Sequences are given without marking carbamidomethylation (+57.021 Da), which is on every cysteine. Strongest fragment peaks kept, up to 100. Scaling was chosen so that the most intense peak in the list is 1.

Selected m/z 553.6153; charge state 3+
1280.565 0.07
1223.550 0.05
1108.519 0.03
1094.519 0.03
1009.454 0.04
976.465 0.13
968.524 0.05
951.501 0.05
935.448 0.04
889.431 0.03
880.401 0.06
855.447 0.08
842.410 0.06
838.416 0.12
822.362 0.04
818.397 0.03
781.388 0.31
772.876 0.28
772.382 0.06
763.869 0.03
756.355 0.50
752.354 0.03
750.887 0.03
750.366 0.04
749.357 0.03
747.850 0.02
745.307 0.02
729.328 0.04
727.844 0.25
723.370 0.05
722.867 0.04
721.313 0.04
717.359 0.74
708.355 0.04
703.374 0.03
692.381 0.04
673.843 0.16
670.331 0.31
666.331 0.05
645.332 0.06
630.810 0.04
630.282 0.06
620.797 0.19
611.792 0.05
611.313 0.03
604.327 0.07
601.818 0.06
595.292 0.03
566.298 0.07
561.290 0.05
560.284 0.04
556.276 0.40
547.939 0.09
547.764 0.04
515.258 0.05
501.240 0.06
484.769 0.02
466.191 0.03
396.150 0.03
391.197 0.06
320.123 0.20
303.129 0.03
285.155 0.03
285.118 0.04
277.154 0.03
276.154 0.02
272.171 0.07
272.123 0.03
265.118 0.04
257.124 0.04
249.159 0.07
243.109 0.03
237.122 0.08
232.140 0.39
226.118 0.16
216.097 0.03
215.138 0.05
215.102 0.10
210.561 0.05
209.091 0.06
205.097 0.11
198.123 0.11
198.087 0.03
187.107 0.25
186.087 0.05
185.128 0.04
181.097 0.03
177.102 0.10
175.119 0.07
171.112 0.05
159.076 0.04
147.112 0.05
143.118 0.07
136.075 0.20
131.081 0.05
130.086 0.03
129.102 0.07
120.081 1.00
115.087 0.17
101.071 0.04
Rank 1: DVLAANVSADAAREEK
Probability correct: 90%
Lower-ranked matches: none found
PTMs: none
Chemical formula: C68H115N21O27
Precursor mass error: -1.8 ppm
Protein: Major antigen-like (LOC116302485, A0A6P8ILG1)
Observed mass: 1657.824 Da
Labelled peaks: 187.107 -> a2; 976.465 -> y9; 215.102 -> b2; 547.939 -> prec-17^3; 566.298 -> b6-18; 129.102 -> y1-18; 147.112 -> y1; 666.331 -> y13^2; 723.370 -> y14^2 iso1; 630.810 -> y12^2; 722.867 -> y14^2; 595.292 -> y11^2; 889.431 -> y8; 130.086 -> y1-17; 703.374 -> y6; 818.397 -> y7; 276.154 -> y2
Another precursor seems to contribute: FGDVEPIRDEGPDGR (3+), giving 175.119 -> y1; 205.097 -> b2; 232.140 -> y2; 320.123 -> b3; 501.240 -> y5; 630.282 -> y6; 745.307 -> y7

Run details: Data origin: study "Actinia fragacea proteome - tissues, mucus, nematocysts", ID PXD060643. Sample from Actinia fragacea. The sample: material: nematocysts; extract: SDT buffer protein extract, trypsin digest. Proteolysis was carried out with trypsin. Spectra from Q Exactive HF.